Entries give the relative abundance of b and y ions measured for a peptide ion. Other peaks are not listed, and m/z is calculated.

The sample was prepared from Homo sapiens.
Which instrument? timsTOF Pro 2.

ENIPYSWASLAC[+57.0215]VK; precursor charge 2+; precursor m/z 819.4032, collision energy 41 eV
244.0928 100 b2
357.1768 54 b3
477.2490 18 y4
590.3331 28 y5
677.3651 21 y6
704.3250 45 b6
748.4022 41 y7
890.4043 61 b7
934.4815 57 y8
1021.5135 14 y9
1184.5769 41 y10
1281.6296 62 y11

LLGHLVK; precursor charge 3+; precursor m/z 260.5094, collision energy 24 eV
277.1765 57 y5++
359.2653 61 y3
421.2558 51 b4
496.3242 100 y4
553.3456 64 y5

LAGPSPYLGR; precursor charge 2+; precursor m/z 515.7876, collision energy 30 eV
345.2245 49 y3
508.2878 55 y4
605.3406 100 y5
692.3726 73 y6
789.4254 45 y7
846.4468 23 y8
917.4839 79 y9

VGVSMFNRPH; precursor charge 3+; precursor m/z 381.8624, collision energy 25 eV
253.1295 18 y2
256.1656 7 b3
335.6746 14 y5++
401.1949 18 y6++
409.2306 10 y3
444.7109 14 y7++
446.2289 5 b8++
494.2451 9 y8++
522.7558 7 y9++
523.2736 36 y4
621.3065 5 b6
670.3420 100 y5
801.3824 23 y6
888.4145 51 y7
891.4506 3 b8

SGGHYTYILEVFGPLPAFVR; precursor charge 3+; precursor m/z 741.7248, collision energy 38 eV
274.1874 17 y2
295.1765 24 y5++
400.2449 23 y7++
421.2558 29 y3
428.7556 7 y8++
440.2034 42 b8++
492.2929 22 y4
496.7455 42 b9++
502.2045 14 b5
502.2898 28 y9++
561.2667 37 b10++
589.3456 70 y5
603.2521 20 b6
610.8010 15 b11++
684.3351 16 b12++
702.4297 14 y6
712.8459 24 b13++
761.3723 23 b14++
766.3155 50 b7
799.4825 100 y7
856.5040 92 y8
879.3995 75 b8
992.4836 22 b9
1003.5724 59 y9
1102.6407 19 y10
1121.5262 27 b10
1220.5946 24 b11
1231.6833 17 y11
1367.6631 16 b12
1424.6844 2 b13

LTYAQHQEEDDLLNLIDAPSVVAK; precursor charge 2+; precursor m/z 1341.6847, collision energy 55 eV
600.3715 97 y6
714.3569 57 b6
786.4356 100 y8
842.4155 60 b7
899.5197 10 y9
1126.6466 40 y11